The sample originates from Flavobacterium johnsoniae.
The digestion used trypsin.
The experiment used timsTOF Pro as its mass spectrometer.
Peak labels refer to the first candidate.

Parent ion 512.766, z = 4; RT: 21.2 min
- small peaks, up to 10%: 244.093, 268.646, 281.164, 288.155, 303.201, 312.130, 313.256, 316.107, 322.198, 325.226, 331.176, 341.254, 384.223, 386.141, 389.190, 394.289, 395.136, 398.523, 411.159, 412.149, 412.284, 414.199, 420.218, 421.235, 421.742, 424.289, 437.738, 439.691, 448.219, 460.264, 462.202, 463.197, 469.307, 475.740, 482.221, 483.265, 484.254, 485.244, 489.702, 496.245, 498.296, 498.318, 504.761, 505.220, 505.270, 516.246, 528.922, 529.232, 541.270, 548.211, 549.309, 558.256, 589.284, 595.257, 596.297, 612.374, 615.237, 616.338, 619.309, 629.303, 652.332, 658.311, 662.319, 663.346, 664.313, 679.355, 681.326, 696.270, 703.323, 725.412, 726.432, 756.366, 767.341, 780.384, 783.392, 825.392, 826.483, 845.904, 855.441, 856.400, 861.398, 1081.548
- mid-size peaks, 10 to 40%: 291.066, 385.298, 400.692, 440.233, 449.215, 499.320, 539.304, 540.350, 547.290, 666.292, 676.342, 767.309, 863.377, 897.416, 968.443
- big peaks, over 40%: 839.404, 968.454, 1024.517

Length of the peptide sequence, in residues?
Residue count: 20.

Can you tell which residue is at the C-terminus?
Arginine [R].

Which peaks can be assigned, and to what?
440.233 [y4], 539.304 [y5], 897.416 [y8], 449.215 [y8++], 968.454 [y9], 1081.548 [y10], 541.270 [y10++], 662.319 [y12++], 341.254 [b3], 412.284 [b4], 469.307 [b5], 540.350 [b6], 596.297 [y11-H2O++], 845.904 [y17-NH3++], 313.256 [a3]

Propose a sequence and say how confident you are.
KVIAGAANNQLADENVHGAR
Confidence: fairly confident, 90%

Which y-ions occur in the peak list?
y4, y5, y8, y9, y10 and y12.

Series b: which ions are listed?
b3, b4, b5 and b6.